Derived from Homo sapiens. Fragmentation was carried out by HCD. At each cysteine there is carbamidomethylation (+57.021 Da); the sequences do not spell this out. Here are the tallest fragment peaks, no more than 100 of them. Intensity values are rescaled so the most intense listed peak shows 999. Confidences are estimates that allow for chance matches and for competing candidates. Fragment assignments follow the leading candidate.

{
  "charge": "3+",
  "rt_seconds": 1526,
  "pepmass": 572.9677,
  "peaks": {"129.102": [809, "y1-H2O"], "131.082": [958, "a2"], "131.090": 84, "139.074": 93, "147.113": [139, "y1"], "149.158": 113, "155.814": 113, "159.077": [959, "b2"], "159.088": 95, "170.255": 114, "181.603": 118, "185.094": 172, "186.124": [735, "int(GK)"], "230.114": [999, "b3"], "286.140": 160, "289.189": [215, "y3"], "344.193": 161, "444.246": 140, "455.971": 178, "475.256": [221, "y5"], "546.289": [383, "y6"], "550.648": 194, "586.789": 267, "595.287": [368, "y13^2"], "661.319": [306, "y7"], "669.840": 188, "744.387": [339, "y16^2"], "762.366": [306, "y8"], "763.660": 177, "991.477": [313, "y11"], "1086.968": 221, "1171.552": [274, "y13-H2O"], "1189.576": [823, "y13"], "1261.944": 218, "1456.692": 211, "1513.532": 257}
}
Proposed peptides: {"SAALGKPTAGTTDAGEAAK": "99%"}
Modifications: none
Chemical formula: C71H121N21O28
Theoretical neutral mass: 1715.8690 Da
Mass error: +7.1 ppm
From protein: MAP7 domain-containing protein 2 (MAP7D2, Q96T17)
Organism: Homo sapiens
Observed mass: 1715.881 Da